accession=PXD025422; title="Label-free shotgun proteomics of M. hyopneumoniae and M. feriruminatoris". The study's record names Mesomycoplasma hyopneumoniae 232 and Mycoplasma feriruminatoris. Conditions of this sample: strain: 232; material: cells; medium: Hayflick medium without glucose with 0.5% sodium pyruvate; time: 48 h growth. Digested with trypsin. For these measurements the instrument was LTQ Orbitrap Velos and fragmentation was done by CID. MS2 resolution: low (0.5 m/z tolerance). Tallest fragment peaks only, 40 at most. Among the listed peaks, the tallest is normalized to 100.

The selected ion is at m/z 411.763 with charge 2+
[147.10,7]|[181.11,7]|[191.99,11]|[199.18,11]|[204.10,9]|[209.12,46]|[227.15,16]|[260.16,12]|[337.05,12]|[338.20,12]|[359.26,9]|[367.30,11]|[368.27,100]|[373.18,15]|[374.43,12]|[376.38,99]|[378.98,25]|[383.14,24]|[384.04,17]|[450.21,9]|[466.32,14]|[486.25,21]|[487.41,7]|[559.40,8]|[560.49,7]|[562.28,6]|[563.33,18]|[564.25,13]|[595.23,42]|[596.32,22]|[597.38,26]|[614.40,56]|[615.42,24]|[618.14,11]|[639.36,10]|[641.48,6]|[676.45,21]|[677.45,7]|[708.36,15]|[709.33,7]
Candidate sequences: {"AHQLLLK": "99%"}
Modified residues: none; Chemical formula: C38H67N11O9; Bonds covered: 6 of 6; Neutral mass: 821.511 Da; Stretches of unproven order: none
Fragment assignments:
y6(2+) 376.38
y5 614.40
b2 209.12
y5-NH3 597.38
y5+i 615.42
b6 676.45
y4 486.25
b5 563.33
y3 373.18
y2 260.16
b3 337.05
b4 450.21
y4+i 487.41
a2 181.11
b6+i 677.45
y1 147.10